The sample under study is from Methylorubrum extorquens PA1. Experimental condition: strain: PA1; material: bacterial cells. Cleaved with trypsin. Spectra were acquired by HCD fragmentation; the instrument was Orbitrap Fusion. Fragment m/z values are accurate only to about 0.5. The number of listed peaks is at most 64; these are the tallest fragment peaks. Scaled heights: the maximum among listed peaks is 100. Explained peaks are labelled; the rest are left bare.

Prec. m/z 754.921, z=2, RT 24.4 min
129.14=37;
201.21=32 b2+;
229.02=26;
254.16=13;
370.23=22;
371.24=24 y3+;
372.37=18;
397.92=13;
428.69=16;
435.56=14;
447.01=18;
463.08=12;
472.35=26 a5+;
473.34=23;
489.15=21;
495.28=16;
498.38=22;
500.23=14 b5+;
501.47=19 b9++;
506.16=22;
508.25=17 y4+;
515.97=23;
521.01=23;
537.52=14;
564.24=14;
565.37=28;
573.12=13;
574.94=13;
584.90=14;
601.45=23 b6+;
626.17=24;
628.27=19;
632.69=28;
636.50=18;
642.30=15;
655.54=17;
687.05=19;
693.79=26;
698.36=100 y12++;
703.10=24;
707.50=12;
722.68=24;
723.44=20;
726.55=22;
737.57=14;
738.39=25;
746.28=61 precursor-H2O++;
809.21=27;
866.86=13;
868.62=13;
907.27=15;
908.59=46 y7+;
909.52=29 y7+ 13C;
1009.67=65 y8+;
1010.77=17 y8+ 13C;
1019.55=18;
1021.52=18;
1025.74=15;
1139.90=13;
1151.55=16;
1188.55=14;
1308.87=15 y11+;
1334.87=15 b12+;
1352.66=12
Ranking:
  ISGNKTWITHPVR - very high
Elemental formula: C68H109N21O18
Calculated mass: 1507.8259 Da
Backbone bonds with an ion: 7 of 12
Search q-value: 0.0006
Measured neutral mass: 1507.827 Da
Order taken from the database: G3-K5, W7-T9, P11-V12